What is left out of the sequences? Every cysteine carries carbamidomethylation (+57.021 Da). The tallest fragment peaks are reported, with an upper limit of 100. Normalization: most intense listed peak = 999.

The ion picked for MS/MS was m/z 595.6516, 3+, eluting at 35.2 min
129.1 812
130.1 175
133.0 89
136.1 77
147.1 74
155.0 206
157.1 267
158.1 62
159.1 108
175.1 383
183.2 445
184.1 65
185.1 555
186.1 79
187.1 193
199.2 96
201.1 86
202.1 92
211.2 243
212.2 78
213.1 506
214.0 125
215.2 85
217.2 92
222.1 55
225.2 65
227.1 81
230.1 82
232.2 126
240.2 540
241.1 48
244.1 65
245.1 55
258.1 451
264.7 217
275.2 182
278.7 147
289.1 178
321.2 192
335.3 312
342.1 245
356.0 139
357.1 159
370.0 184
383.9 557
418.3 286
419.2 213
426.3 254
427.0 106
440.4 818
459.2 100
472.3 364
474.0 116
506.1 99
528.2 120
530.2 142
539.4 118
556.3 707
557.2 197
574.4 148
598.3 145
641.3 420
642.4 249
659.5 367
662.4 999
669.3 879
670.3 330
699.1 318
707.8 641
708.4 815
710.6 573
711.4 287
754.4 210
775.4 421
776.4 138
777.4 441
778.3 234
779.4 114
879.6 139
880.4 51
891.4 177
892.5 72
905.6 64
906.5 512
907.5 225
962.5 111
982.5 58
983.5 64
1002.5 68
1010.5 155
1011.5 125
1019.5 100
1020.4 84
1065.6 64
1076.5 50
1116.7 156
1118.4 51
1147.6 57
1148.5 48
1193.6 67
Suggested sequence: FRDHIPLMIGGSGEKK (0.98)
PTMs: none | Calculated monoisotopic mass: 1783.9403 Da | Bonds covered: 8 of 15 | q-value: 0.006 | Observed mass: 1783.933 Da
Marked peaks: 147.1 y1 | 275.2 y2 | 662.4 y7 | 775.4 y8 | 906.5 y9 | 1019.5 y10 | 1116.7 y11 | 556.3 b4 | 278.7 b4++ | 669.3 b5 | 335.3 b5++ | 383.9 b6++ | 879.6 b7 | 440.4 b7++ | 1010.5 b8 | 506.1 b8++ | 129.1 y1-H2O | 1002.5 y10-NH3 | 557.2 b4 isotope | 670.3 b5 isotope | 776.4 y8 isotope | 880.4 b7 isotope | 907.5 y9 isotope | 1011.5 b8 isotope

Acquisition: Species of origin: Mycolicibacterium smegmatis. Sample conditions: material: whole cells; medium: Middlebrook 7H9; time: mid-exponential phase (OD600 0.8); genotype: nagA deletion mutant. The digest was prepared with trypsin. Data acquired on Orbitrap Fusion. Fragment tolerance: 0.5 m/z.